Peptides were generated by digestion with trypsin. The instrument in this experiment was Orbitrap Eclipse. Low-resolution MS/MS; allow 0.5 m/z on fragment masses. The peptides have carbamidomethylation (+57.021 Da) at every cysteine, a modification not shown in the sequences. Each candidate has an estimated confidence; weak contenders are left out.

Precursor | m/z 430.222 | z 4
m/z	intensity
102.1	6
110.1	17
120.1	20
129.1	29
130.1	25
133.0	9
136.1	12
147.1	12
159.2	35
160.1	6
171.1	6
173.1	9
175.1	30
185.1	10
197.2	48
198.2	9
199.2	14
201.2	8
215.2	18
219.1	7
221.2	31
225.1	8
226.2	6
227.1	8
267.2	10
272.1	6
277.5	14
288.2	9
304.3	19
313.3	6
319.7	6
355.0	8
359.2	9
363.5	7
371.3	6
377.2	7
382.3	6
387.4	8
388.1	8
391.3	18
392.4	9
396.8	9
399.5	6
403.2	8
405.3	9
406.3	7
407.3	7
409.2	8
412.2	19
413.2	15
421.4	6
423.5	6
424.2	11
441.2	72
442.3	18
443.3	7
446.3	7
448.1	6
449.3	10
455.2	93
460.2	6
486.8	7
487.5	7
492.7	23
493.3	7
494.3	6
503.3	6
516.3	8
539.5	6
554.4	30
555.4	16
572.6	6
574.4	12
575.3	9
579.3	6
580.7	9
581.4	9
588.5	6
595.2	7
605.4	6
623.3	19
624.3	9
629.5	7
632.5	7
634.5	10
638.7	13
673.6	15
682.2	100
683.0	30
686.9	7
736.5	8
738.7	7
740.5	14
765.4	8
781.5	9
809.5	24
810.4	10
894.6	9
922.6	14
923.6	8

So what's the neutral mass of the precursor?
1716.859 Da, i.e. (m/z − 1.00728) × 4.

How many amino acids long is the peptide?
Length: 13 residues.

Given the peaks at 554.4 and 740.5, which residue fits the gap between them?
With a residue mass of 186.1, tryptophan (W) matches the gap of 186.1.

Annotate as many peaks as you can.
{"y1 +R": 175.1, "y2 +E": 304.3, "y3 +H": 441.2, "y3²⁺": 221.2, "y4 +L": 554.4, "y5 +W": 740.5, "y6²⁺ +T": 421.4, "y9²⁺ +DRY": 638.7, "y10²⁺ +S": 682.2, "y10³⁺": 455.2, "y3-NH3": 424.2, "b2-H2O": 225.1, "a1": 102.1, "a2": 215.2, "immonium H": 110.1, "immonium Y": 136.1, "immonium W": 159.2, "y3 iso1": 442.3}

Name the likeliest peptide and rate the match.
EIISDRYTWLHER (very high)